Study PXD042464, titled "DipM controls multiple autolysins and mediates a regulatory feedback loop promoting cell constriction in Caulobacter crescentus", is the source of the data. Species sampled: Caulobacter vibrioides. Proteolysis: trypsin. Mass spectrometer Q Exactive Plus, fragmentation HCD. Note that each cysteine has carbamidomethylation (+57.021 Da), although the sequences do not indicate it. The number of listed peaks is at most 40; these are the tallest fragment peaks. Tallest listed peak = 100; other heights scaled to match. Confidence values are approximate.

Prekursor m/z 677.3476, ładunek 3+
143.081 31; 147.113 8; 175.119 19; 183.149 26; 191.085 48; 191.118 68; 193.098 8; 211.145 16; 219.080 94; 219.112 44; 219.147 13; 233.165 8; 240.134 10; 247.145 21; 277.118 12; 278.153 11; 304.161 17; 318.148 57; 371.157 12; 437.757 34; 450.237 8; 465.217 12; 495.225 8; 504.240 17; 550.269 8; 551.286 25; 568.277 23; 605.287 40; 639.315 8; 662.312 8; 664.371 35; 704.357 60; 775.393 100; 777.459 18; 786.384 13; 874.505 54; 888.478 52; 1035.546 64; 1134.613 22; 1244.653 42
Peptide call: FAFEKYPGSEPLLTTAMK
Match confidence: almost certain, 99%
Formula: C95H144N20O27S
Monoisotopic mass: 2029.0231 Da
Protein match: Carbamoyl phosphate synthase large chain (carB, Q9A4D6)
Position in protein: 362-379
Species: Caulobacter vibrioides
Observed mass: 2029.021 Da
Order not shown by the fragments: F1-A2, F3-E4, P7-E10, T15-A16
Assigned peaks:
147.113  y1
278.153  y2
450.237  y4
551.286  y5
664.371  y6
777.459  y7
874.505  y8
437.757  y8^2
1244.653  y12
704.357  y13^2
219.112  b2
495.225  b4
786.384  b6
191.118  a2
371.157  internal PGSE
568.277  internal FEKY
Probable second peptide in the scan: SMVFLAVTAEER [z=2] - y1 175.119, b2 219.080, y2 304.161, b3 318.148, b4 465.217, y4 504.240, y5 605.287, y7 775.393, y8 888.478, y9 1035.546, y10 1134.613